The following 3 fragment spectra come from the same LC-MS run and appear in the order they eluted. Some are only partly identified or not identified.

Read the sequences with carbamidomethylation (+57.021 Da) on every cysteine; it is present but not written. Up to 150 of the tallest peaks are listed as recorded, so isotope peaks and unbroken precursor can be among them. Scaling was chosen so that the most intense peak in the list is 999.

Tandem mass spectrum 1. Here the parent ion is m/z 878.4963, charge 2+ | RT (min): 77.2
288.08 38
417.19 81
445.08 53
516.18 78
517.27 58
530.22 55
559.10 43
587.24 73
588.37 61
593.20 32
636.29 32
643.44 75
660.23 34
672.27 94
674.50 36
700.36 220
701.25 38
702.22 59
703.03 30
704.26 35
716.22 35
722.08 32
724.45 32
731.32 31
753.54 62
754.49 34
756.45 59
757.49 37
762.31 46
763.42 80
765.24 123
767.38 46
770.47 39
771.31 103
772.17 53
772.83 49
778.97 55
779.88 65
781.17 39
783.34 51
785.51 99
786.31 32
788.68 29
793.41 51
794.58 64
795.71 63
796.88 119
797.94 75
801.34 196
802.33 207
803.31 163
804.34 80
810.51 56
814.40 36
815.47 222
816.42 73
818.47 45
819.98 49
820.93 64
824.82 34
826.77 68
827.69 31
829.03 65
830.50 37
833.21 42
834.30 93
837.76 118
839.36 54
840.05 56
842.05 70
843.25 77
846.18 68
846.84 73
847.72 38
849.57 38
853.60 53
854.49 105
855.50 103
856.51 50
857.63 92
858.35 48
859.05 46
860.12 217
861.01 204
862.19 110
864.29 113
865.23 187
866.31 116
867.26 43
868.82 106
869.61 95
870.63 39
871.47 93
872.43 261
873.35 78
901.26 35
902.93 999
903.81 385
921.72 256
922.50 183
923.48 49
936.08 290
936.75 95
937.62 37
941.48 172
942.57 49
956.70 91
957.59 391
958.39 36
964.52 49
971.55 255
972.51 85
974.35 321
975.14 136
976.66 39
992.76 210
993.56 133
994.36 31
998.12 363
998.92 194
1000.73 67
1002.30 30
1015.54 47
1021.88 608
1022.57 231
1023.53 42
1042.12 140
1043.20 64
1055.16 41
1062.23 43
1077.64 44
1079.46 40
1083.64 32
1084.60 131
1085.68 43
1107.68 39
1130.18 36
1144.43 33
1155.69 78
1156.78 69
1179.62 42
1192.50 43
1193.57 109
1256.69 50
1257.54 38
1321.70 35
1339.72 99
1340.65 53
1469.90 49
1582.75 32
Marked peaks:
y2	288.08
y3	417.19
y4	530.22
y5	643.44
b7	672.27
y6	700.36
y6+i	701.25
b8-H2O	767.38
b8	785.51
b8+i	786.31
y7	815.47
y7+i	816.42
y8-H2O	854.49
y8	872.43
y8+i	873.35
b10	941.48
b10+i	942.57
y9	971.55
y9+i	972.51
y10	1084.60
y10+i	1085.68
y11	1155.69
y11+i	1156.78
y12	1256.69
y12+i	1257.54
b14-H2O	1321.70
b14	1339.72
b14+i	1340.65
Candidates, best first: {"LISDATALVGN(+0.98)GLIELR": "very high, 99%"}

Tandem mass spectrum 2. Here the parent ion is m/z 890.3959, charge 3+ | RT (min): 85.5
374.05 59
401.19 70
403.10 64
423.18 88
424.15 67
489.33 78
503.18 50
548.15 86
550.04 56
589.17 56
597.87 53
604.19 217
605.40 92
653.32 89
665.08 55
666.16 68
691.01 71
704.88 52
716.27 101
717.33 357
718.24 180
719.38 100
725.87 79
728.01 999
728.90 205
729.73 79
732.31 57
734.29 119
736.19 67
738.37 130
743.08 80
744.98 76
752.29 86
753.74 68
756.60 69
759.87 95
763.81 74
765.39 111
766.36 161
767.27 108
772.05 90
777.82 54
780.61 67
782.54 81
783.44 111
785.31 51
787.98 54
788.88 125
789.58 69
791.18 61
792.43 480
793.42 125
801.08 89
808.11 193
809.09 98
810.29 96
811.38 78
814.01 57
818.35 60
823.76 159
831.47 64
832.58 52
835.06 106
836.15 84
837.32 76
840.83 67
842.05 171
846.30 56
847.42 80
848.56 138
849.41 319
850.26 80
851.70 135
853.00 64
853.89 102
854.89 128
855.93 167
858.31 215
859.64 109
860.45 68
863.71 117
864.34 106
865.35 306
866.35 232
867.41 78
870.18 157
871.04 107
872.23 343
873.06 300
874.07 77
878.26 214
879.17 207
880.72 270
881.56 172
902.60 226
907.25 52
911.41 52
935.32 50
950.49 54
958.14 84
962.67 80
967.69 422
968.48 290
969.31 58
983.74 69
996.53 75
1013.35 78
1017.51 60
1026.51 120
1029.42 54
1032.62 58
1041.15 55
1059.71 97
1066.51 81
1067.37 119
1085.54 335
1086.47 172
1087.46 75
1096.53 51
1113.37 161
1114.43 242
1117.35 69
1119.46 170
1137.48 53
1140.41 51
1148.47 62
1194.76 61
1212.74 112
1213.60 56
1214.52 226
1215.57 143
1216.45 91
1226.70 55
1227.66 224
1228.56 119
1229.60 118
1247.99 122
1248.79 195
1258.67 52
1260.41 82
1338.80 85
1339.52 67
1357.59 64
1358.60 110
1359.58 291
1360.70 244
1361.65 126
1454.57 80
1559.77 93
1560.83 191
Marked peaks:
y4	489.33
y5	604.19
b7-H2O	716.27
y6	717.33
y6+i	718.24
y12^2	728.01
b7	734.29
y13^2	792.43
y7	864.34
b8	865.35
y15^2	902.60
y16^2 or b17-H2O^2	967.69
y17^2	1017.51
y9	1066.51
b10	1085.54
b10+i	1086.47
b11	1214.52
b11+i	1215.57
b22^2	1247.99
y11-H2O	1339.52
y11	1357.59
y12	1454.57
Candidates, best first: {"IGMAFDVMGYEPYQDSFLDDQAR at M+1": "high, 90%"}

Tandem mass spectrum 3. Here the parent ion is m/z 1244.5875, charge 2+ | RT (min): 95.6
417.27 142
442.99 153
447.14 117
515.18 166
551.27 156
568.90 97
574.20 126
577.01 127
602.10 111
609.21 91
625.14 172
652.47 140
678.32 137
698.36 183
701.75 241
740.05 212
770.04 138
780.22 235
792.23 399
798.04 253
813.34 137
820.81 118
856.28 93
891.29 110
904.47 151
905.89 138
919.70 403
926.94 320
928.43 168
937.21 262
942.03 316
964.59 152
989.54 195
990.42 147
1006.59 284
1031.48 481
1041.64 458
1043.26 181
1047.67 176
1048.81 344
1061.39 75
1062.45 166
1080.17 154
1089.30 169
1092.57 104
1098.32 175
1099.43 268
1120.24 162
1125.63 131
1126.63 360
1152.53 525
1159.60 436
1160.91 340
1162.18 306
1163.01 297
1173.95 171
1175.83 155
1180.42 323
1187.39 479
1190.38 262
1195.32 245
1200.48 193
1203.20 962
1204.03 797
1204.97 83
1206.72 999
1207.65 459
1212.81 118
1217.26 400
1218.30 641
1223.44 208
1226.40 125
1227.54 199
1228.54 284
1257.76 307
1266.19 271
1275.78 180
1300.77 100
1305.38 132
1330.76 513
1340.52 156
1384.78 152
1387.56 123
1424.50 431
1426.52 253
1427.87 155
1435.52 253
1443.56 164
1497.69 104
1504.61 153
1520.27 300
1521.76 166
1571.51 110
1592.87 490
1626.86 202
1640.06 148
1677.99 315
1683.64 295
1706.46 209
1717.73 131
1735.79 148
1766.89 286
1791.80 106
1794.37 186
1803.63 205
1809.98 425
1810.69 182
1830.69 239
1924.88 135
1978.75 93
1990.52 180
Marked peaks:
y4	515.18
b6-NH3	551.27
y5	678.32
y9	1061.39
y10	1160.91
b16	1497.69
y16	1791.80
b19	1809.98
Candidates, best first: {"AVANVIGATNDEDGVAQAIYDYAF at M+1": "very low, 35%", "AVAN(+0.98)VIGATNDEDGVAQAIYDYAF": "very low, 10%", "something unlisted": "low, 55%"}
Either deamidation, or the instrument picked a heavier isotope.

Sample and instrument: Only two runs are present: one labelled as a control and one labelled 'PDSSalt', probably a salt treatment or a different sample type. The proteins were cleaved with trypsin. The spectra were recorded with CID fragmentation. Low-resolution MS/MS; allow 0.5 m/z on fragment masses.